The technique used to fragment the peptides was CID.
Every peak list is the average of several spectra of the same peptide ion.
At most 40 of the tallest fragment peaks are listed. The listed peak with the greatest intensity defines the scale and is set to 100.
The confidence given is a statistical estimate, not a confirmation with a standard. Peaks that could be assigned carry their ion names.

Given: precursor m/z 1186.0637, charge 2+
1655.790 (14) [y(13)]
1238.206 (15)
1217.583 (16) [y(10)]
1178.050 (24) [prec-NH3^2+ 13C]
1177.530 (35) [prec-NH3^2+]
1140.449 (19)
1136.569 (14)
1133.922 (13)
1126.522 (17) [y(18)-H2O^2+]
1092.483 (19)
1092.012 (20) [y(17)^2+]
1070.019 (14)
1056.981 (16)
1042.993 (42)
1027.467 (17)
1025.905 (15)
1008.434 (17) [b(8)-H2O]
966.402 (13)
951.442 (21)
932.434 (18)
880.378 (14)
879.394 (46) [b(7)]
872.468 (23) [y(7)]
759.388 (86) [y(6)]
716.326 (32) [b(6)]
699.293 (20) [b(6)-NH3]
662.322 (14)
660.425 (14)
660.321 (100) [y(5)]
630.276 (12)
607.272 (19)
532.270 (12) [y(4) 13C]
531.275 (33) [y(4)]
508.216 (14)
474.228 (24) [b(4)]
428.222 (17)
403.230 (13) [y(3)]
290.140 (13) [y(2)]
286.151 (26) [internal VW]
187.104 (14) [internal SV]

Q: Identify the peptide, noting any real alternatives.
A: TSVWNQYFQESEIVEQIDR 0.99